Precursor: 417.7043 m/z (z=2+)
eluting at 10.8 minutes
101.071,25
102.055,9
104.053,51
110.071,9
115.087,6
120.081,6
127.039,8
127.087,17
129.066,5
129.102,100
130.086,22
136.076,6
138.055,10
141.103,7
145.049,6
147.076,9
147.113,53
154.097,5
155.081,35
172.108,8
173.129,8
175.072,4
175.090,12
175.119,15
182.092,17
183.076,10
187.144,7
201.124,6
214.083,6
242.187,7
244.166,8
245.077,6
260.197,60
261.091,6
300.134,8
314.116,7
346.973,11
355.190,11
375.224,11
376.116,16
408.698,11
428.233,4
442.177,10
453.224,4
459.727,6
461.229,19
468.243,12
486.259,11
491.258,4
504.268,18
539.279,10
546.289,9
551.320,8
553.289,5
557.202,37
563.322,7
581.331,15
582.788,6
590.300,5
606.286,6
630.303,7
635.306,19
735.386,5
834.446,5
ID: QAMEDIK
Reliability: confident, 99%
Could also be: n/a
Theoretical neutral mass: 833.3953 Da
Share of listed intensity explained: 59%
Bonds covered: 5 of 6
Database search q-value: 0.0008
Protein match: Alpha-S1-casein (CSN1S1, P02662)
Position in protein: 67-73
Precursor neutral mass: 833.394 Da
Peptide ends: one end was not made by the enzyme
Fragment matches: a1 = 101.071, E immonium = 102.055, M immonium = 104.053, y1-18 = 129.102, y1-17 = 130.086, y1 = 147.113, a2 = 172.108, b2-18 = 182.092, b2-17 = 183.076, y2-18 = 242.187, int. ED = 245.077, y2 = 260.197, int. ME = 261.091, b3-17 = 314.116, y3 = 375.224, int. MED = 376.116, precursor-18^2+ = 408.698, b4-18 = 442.177, y4-18 = 486.259, y4 = 504.268, b5-18 = 557.202, y5 = 635.306

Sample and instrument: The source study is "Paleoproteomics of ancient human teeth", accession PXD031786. The sample under study is from Homo sapiens. Sample conditions: material: ancient tooth. enzyme=trypsin. The instrument used was Orbitrap Exploris 480.